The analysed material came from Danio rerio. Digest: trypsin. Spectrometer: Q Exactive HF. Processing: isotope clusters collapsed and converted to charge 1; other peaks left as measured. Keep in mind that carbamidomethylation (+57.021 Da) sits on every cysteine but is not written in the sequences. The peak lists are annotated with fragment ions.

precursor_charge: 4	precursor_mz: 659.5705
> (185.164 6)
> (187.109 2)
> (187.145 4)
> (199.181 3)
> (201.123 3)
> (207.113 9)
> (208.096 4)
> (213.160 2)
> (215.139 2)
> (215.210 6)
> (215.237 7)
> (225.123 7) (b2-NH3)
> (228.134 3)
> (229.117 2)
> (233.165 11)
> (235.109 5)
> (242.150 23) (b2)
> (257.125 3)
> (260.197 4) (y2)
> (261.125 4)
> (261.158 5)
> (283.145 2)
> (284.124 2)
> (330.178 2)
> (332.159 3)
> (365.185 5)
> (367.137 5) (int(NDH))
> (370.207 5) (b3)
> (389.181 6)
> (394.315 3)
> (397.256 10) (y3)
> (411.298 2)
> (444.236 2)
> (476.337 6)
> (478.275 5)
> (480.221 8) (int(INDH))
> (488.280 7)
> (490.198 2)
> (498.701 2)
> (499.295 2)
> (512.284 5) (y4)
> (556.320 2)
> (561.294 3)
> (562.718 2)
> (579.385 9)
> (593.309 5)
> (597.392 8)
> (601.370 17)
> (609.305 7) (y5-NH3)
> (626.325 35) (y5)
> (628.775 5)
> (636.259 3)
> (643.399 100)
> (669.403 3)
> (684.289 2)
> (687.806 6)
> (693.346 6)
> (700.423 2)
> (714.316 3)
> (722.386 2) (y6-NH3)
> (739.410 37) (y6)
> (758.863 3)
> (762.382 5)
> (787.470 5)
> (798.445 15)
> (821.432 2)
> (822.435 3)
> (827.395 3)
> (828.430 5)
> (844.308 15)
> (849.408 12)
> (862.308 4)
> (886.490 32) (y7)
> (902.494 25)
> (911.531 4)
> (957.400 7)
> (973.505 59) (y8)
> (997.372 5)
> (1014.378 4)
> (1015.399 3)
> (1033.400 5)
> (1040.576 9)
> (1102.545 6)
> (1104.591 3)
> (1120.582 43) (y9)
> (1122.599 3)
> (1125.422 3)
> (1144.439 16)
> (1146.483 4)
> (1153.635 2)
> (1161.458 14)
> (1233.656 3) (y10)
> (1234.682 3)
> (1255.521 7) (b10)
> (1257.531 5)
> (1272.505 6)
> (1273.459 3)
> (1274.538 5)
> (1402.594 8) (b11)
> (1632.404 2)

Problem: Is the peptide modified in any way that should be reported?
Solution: Negative.

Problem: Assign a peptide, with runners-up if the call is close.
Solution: LQQGYDHSYYFIFSFINDHIK
Probability: 99%